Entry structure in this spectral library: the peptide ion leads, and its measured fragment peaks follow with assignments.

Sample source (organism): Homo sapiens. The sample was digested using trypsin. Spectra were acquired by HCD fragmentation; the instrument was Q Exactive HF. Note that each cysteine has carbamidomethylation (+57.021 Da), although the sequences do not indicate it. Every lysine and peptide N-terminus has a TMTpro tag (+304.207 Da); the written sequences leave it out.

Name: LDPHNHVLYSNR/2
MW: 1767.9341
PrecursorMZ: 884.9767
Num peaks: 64
110.07 3 Imm-H
112.09 1 Imm-R-NH3
137.40 3
137.41 2
137.51 2
175.12 7 y1
230.17 4
233.18 4
235.12 6 int. PH
252.11 4 int. HN
272.14 2 y2-NH3
305.21 6 tag ion
349.16 3 int. PHN
351.18 3 int. NHV
359.17 2 y3-NH3
376.19 4 y3
390.30 8 a1
418.30 10 b1
458.23 3
464.26 2 int. NHVL
486.22 6 int. PHNH
495.78 1
509.77 2 b6(2+)
532.32 2
533.33 67 b2
539.26 6 y4
557.29 3
559.31 2 b7(2+)
585.29 9 int. PHNHV
615.85 2 b8(2+)
618.82 2 y10(2+)
652.34 7 y5
698.37 6 int. PHNHVL
751.41 5 y6
767.44 3 b4
861.44 4
871.45 2 y7-NH3
876.47 3 p-NH3(2+)
881.48 3 b5
888.47 9 y7
985.49 4 y8-NH3
1002.51 8 y8
1018.54 3 b6
1062.51 4
1079.54 2
1080.53 2
1139.57 2 y9
1176.59 3
1202.58 2
1218.62 5 y10-H2O
1219.60 15 y10-NH3
1230.69 1 b8
1236.62 100 y10
1334.63 2 y11-NH3
1351.65 4 y11
1590.78 2
1591.79 3
1596.81 3
1597.81 3
1607.81 5
1608.81 12
1612.82 2
1613.83 9
1614.83 12
How sure: 99%

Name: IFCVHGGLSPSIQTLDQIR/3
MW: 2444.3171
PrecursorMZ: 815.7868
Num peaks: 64
110.07 100 Imm-H
120.08 13 Imm-F
136.08 11
156.08 8
175.12 17 y1
195.09 8 int. HG
230.17 16
233.18 8
252.11 5 int. HGG
303.27 10
305.21 15 tag ion
317.18 23
319.19 7
323.23 14
334.24 5
361.23 5
388.29 5
390.30 5 a1
416.26 24 y3
418.30 23 b1
451.32 28
452.25 7
467.27 6
480.24 5
481.27 16 b5(2+)
509.78 18 b6(2+)
531.29 5 y4
538.29 32 b7(2+)
565.37 16 b2
580.83 11
594.34 4
594.83 8 b8(2+)
598.39 11
629.34 9 y11(2+)
634.39 9
638.35 7 b9(2+)
654.36 13
686.36 10
697.40 7 a3
710.90 7
721.39 7 b11-H2O(2+)
725.40 34 b3
733.46 6
745.42 11 y6
761.45 5
796.47 12 a4
824.47 34 b4
848.48 12
856.46 7 y7-NH3
873.48 6 y7
937.53 4
983.54 21
986.57 4 y8
988.64 5
998.57 6
1073.60 8 y9
1120.60 8
1170.65 50 y10
1257.68 24 y11
1370.76 6 y12
1427.79 12 y13
1470.83 5
1484.81 27 y14
1622.87 5
How sure: 90%

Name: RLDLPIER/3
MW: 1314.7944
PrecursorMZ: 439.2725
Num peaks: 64
102.06 6 Imm-E
110.07 48
112.09 15 Imm-R-NH3
113.07 4
114.09 4
115.09 11
116.07 13
119.10 5
120.08 6
156.08 22
158.09 14 y1-NH3
175.12 100 y1
183.15 12 int. LP-CO
211.14 14 int. LP
215.26 4
226.12 5
231.16 12 b1(2+)
257.65 10 y4(2+)
269.12 8
287.14 8 y2-NH3
296.22 4
304.16 9 y2
305.21 8 tag ion
309.22 16
315.69 4
340.19 6 int. PIE
345.22 92 b3(2+)
401.76 21 b4(2+)
417.25 12 y3
419.29 4
444.29 17
450.29 15 b5(2+)
451.32 11
492.83 9
497.27 9 y4-NH3
506.83 8 b6(2+)
514.30 61 y4
528.29 7
529.29 10
533.31 4
534.31 17
539.32 4
557.38 5 b2-NH3
564.41 5
569.32 6
569.83 8
571.35 8 b7(2+)
572.33 8
577.84 14
578.34 27
580.35 10
580.85 29
581.35 40
592.84 4
595.85 5
610.36 5 y5-NH3
627.38 71 y5
647.40 5
652.40 5
672.40 30 b3-NH3
742.41 14 y6
855.49 15 y7
981.55 4
987.57 5
How sure: 99%

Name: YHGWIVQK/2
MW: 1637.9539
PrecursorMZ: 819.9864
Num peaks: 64
110.07 13 Imm-H
173.15 7
179.17 10
195.09 9 int. HG
230.17 31
232.18 5
233.18 35
244.11 8 int. GW
304.23 4
305.21 50 tag ion
357.19 10 int. GWI
381.17 15 int. HGW
388.29 14
424.72 4 b4(2+)
440.28 48 a1
451.32 76 y1
468.28 100 b1
494.25 13 int. HGWI
561.37 8 y2-H2O
562.35 18 y2-NH3
577.34 32 a2
579.38 62 y2
586.35 7 y7(2+)
593.32 11
605.34 62 b2
662.36 49 b3
678.45 75 y3
721.38 7
791.53 37 y4
801.39 6
804.45 4
807.41 4
811.48 6 p-NH3(2+)
848.44 78 b4
873.50 4
874.50 6
879.52 4
880.52 5
900.45 5
905.47 4
906.47 5
933.53 18 a5
961.52 66 b5
977.61 17 y5
1010.56 5
1011.56 7
1016.58 5
1017.58 7
1028.51 5
1032.60 6 a6
1034.64 38 y6
1060.59 41 b6
1171.69 28 y7
1188.65 22 b7
1206.66 7
1334.76 8
1406.79 7
1409.80 6
1460.81 11
1466.83 11
1477.83 43
1478.83 72
1483.85 48
1484.85 66
How sure: 99%